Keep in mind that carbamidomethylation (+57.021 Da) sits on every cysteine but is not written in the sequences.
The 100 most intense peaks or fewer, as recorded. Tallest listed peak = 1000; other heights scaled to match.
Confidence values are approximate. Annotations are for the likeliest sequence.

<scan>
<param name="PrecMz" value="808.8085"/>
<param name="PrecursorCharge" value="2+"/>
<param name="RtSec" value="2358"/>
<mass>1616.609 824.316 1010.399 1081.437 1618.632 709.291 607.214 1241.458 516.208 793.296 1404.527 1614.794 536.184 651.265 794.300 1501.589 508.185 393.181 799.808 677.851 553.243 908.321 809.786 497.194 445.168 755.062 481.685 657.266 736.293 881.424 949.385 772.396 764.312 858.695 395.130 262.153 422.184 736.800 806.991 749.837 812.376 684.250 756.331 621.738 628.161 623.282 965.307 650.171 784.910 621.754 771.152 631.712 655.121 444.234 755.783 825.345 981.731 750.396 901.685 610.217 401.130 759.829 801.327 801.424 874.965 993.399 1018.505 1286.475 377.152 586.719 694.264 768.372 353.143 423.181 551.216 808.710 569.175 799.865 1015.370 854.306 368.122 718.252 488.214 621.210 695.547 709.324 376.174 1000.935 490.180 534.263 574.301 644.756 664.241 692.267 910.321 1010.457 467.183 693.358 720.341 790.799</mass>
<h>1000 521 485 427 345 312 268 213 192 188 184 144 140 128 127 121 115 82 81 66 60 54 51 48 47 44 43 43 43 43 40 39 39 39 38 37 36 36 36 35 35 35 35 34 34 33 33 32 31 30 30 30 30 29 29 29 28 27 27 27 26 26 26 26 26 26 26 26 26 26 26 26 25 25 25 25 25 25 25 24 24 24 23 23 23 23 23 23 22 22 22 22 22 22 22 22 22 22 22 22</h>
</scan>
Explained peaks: 262.153 (y2), 422.184 (y3), 551.216 (y4), 709.291 (y6), 824.316 (y7), 1010.399 (y8), 1081.437 (y9), 1241.458 (y10), 1404.527 (y11), 1501.589 (y12), 536.184 (b4), 607.214 (b5), 793.296 (b6), 908.321 (b7), 692.267 (y6-NH3), 497.194 (y8-NH3 2+), 694.264 (y11-NH3 2+), 508.185 (a4), 799.808 (parent-H2O 2+), 1616.609 (parent), 794.300 (b6 iso1)
Rank 1: DPYCAWDGTECSR
Confidence: 99%
Elemental formula: C66H93N19O25S2
Theoretical neutral mass: 1615.6031 Da
Error: -0.4 ppm
Share of listed intensity explained: 58%
Bond coverage: 10 of 12
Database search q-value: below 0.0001
Observed mass: 1615.602 Da
Stretches of unproven order: G8-T9, S12-R13

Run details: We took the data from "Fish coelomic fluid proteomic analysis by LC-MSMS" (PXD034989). Peptides were generated by digestion with trypsin. Note that the instrument was timsTOF Pro.